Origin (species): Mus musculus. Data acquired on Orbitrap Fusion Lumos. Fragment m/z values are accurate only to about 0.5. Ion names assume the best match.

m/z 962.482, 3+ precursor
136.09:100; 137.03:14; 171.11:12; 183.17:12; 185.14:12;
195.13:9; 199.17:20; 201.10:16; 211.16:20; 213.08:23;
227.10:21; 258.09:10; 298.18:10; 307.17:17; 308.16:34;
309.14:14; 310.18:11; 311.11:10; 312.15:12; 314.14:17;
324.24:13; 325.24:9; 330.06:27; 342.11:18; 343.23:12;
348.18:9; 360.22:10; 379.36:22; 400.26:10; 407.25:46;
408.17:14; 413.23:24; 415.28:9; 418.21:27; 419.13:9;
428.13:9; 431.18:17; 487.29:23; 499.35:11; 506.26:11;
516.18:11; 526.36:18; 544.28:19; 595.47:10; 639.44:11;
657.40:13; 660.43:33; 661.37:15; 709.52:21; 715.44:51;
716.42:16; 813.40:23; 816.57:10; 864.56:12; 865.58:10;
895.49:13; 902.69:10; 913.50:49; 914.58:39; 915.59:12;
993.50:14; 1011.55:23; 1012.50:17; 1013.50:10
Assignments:
y4: 418.21
y7 +PMS[+79.9663]: 813.40
y7++: 407.25
y9 +PT: 1011.55
y13++: 709.52
b3 +ETE: 360.22
b4 +A: 431.18
b5 +L: 544.28
b6 +L: 657.40
y4-H2O: 400.26
y5-H3PO4: 487.29
y7-H3PO4: 715.44
y9-H3PO4: 913.50
y13-H3PO4++: 660.43
b2-H2O: 213.08
b3-H2O: 342.11
b4-H2O: 413.23
b5-H2O: 526.36
b6-H2O: 639.44
y4 M+1: 419.13
Proposed peptide: ETEALLQSIGISPEPPLVPTPMS[+79.9663]PSSK
Conf.: 95%
Chemical formula: C124H206N29O45PS
Calculated monoisotopic mass: 2884.4181 Da
Backbone bonds with an ion: 8 of 26
Source protein: Cytoplasmic dynein 1 intermediate chain 1 (Dync1i1, O88485)
Organism: Mus musculus
Neutral mass: 2884.424 Da
Order not shown by the fragments: E1-E3, Q7-E14, P15-V18, P19-T20, P21-S23, P24-K27